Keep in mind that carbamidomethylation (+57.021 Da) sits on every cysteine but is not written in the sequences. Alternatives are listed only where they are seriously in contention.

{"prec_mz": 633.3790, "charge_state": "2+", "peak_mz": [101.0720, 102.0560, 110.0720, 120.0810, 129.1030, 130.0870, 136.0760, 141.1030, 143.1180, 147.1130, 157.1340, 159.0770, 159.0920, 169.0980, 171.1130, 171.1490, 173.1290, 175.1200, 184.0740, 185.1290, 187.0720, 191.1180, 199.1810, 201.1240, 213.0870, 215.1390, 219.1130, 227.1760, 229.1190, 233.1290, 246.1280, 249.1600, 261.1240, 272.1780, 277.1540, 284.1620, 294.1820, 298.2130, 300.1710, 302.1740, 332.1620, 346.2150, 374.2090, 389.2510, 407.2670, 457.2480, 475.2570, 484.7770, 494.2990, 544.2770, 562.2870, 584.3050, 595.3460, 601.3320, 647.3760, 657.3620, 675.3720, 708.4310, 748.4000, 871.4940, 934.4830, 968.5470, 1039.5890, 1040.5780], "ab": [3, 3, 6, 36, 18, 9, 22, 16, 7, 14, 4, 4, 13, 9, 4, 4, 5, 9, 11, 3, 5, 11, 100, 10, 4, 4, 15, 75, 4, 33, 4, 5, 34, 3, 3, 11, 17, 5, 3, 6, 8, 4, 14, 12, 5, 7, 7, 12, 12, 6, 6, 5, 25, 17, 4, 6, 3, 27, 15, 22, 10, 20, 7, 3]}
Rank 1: LLAPYITSLFK - very strong, 99%
Modified residues: none; Matched intensity: 74%; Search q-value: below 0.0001; Protein: RSC complex subunit Rsc9 (NCU03892, Q7RZD5); Residues: 1027-1037; Organism: Neurospora crassa; Order not shown by the fragments: none
Annotation: y1 147.1130; y2 294.1820; y3 407.2670; y4 494.2990; y5 595.3460; y6 708.4310; y7 871.4940; y8 968.5470; y8 2+ 484.7770; y9 1039.5890; b2 227.1760; b3 298.2130; y1-H2O 129.1030; y1-NH3 130.0870; y2-NH3 277.1540; a2 199.1810; int. AP-CO 141.1030; int. LA-CO 157.1340; int. AP 169.0980; int. SL-CO 173.1290; int. LA 185.1290; int. SL 201.1240; int. IT 215.1390; int. PY-CO 233.1290; int. PY 261.1240; int. ITS-H2O 284.1620; int. ITS 302.1740; int. APY 332.1620; int. PYI 374.2090; int. PYIT 475.2570; int. PYITS 562.2870; int. PYITSL 675.3720; F immonium 120.0810; Y immonium 136.0760

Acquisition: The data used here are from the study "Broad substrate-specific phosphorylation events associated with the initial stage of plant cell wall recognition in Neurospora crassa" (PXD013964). The analysed material came from Neurospora crassa. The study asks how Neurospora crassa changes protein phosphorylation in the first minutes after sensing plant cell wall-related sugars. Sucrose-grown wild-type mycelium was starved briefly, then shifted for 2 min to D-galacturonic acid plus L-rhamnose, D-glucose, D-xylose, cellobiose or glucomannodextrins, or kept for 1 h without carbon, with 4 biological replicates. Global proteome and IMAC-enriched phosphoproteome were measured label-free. Conditions of this sample: strain: FGSC 2489; genotype: wild type; medium: Vogel's salts, pre-grown on 2% sucrose; treatment: cellobiose; dose: 0.5%; time: 2 minute. The digestion used trypsin. Instrument: Q Exactive.